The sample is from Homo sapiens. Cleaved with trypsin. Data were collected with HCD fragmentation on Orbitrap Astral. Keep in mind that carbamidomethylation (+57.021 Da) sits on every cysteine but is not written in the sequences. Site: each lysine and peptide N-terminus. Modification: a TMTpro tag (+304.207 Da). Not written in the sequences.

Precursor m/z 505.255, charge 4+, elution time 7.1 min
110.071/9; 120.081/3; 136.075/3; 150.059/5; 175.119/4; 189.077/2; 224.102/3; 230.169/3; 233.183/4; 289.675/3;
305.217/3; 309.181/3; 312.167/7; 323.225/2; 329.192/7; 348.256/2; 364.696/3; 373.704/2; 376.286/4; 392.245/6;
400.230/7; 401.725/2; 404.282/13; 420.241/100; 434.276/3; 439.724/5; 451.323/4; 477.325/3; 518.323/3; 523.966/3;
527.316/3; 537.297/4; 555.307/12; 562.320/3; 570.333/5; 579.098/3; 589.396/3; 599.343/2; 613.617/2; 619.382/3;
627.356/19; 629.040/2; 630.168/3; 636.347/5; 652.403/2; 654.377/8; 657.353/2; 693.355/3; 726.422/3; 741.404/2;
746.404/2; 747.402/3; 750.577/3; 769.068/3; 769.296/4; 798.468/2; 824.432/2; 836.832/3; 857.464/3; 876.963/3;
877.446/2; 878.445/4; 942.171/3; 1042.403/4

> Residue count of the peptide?
17 residues long.

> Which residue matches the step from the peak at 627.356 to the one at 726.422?
Observed difference: 99.066. Matching residue: valine (V). Residue mass: 99.068.

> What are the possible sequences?
SYVSSGEM(+15.99)MVGGLAPGR
Confidence: 90%
Also possible: SYVSSGEMM(+15.99)VGGLAPGR [10%]

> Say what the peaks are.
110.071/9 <none>; 120.081/3 <none>; 136.075/3 <immonium Y>; 150.059/5 <none>; 175.119/4 <y1>; 189.077/2 <none>; 224.102/3 <none>; 230.169/3 <none>; 233.183/4 <none>; 289.675/3 <none>;
305.217/3 <none>; 309.181/3 <none>; 312.167/7 <y3-NH3>; 323.225/2 <none>; 329.192/7 <y3>; 348.256/2 <none>; 364.696/3 <none>; 373.704/2 <none>; 376.286/4 <none>; 392.245/6 <b1>;
400.230/7 <y4>; 401.725/2 <none>; 404.282/13 <none>; 420.241/100 <none>; 434.276/3 <none>; 439.724/5 <none>; 451.323/4 <none>; 477.325/3 <none>; 518.323/3 <none>; 523.966/3 <none>;
527.316/3 <a2>; 537.297/4 <b2-H2O>; 555.307/12 <b2>; 562.320/3 <none>; 570.333/5 <y6>; 579.098/3 <none>; 589.396/3 <none>; 599.343/2 <none>; 613.617/2 <none>; 619.382/3 <none>;
627.356/19 <y7>; 629.040/2 <none>; 630.168/3 <none>; 636.347/5 <none>; 652.403/2 <none>; 654.377/8 <b3>; 657.353/2 <none>; 693.355/3 <none>; 726.422/3 <y8>; 741.404/2 <b4>;
746.404/2 <none>; 747.402/3 <none>; 750.577/3 <none>; 769.068/3 <none>; 769.296/4 <none>; 798.468/2 <none>; 824.432/2 <none>; 836.832/3 <none>; 857.464/3 <y9>; 876.963/3 <none>;
877.446/2 <none>; 878.445/4 <none>; 942.171/3 <none>; 1042.403/4 <none>

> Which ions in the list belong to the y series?
y1, y3, y4, y6, y7, y8 and y9.

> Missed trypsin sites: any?
Missed sites: 0.

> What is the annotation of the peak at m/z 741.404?
m/z 741.404 is assigned as b4, that is, the first 4 residues (SYVS), charge 1+.